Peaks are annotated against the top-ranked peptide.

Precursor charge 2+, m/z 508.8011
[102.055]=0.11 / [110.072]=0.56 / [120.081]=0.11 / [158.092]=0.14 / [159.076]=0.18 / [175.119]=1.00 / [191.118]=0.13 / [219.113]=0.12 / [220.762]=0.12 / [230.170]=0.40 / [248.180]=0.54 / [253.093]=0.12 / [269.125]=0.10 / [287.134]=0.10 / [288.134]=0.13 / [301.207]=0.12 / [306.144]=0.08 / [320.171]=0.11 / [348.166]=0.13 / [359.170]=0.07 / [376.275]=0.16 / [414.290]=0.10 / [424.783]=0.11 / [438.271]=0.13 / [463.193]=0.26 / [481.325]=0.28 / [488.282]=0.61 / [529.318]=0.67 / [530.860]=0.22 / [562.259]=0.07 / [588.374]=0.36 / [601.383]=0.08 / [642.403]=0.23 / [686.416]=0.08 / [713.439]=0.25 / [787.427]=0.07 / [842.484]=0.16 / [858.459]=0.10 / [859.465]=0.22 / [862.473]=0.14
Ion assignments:
  102.055 imm(E)
  158.092 y1-NH3
  175.119 y1
  230.170 tag ion
  287.134 y2-NH3
  301.207 b1
  414.290 b2
  488.282 y4
  529.318 b3
  642.403 b4
  713.439 b5
  842.484 b6
Assignment: [+229.1629]-ALDLAER
Estimated confidence: very high, 99%
Modified residues: a TMT 6/10/11-plex tag on the N-terminus
Theoretical neutral mass: 1015.5865 Da
Explained intensity: 45%
Bond coverage: 6 of 6
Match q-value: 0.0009
Stretches of unproven order: none

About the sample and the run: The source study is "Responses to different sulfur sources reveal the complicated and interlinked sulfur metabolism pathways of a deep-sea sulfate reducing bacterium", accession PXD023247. Sample organism: Oceanidesulfovibrio marinus. Recorded for this sample: run type: fraction series; strain: CS1; material: cells. Proteins were subjected to digestion with trypsin. Fragment spectra were generated by HCD and measured on Q Exactive Plus.